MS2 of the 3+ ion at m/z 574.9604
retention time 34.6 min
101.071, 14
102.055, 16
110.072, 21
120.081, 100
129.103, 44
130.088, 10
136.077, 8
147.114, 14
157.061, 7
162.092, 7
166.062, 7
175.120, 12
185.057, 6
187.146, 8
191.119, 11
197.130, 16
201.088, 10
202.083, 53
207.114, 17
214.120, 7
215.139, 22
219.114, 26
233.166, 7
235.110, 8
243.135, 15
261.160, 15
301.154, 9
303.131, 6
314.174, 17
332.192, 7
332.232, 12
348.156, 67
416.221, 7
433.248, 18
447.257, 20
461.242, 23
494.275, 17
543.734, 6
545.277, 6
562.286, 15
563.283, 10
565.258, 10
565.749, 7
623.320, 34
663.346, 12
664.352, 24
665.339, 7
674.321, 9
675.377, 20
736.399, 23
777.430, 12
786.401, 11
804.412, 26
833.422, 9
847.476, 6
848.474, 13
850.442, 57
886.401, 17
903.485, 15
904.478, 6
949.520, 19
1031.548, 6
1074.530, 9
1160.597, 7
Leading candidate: FSNTLEQVELDN(+0.98)GKK
Confidence: confident
Modified residues: deamidation on N12
Calculated monoisotopic mass: 1721.8472 Da
Error: +7.1 ppm
Protein match: ATP-dependent clpX-like chaperone, mitochondrial (MCX1, P38323)
Neutral mass: 1721.859 Da
Order taken from the database: F1-S2, N3-L5, G13-K14
Fragment assignments:
immonium Q	101.071
immonium E	102.055
immonium F	120.081
y1-H2O	129.103
y1-NH3	130.088
y1	147.114
a2	207.114
b2	235.110
int N(+0.98)GK	301.154
int SNT	303.131
y3	332.232
y4	447.257
b5-H2O	545.277
y5	562.286
b5	563.283
b6-H2O	674.321
y6	675.377
y7-H2O	786.401
y7	804.412
y8	903.485
y9	1031.548
y10	1160.597

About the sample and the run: Sample organism: Saccharomyces cerevisiae. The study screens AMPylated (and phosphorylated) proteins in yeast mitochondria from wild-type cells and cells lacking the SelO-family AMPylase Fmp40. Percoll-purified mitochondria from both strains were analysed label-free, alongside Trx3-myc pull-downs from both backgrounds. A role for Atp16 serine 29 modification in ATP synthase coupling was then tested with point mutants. Conditions of this sample: material: mitochondria; genotype: fmp40 deletion; method: Orbitrap Exploris 480, DDA positive mode. Proteins were cut into peptides with trypsin. Fragmented using HCD.